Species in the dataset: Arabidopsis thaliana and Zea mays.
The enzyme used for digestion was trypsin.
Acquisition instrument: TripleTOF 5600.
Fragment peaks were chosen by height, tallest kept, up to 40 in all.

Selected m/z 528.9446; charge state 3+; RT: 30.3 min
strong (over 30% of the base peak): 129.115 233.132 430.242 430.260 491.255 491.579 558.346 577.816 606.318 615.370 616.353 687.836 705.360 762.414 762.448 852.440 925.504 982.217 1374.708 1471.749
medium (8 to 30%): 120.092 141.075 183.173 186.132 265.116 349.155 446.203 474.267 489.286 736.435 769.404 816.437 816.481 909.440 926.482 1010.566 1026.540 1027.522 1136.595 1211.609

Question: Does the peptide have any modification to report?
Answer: None to report.

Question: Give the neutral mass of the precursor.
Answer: Multiplying (m/z − 1.00728) by 3 gives a neutral mass of 1583.812 Da.

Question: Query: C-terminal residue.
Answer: R, arginine.

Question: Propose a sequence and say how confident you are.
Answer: LPYGQTYFGKPTGR
Conf.: high
Alternative assignments: nothing close

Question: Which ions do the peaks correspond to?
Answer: {"y12": 1374.708, "y4": 430.242, "y13": 1471.749, "y13+++": 491.255, "y11++": 606.318, "y8": 925.504, "y6": 615.370, "y12++": 687.836, "Imm-R": 129.115, "y10++": 577.816, "y7": 762.414, "y5": 558.346, "y9": 1026.540, "int(YGQ)": 349.155, "b9": 1027.522, "y10-H2O": 1136.595, "int(TY)": 265.116, "y11": 1211.609, "int(PYGQ)": 446.203}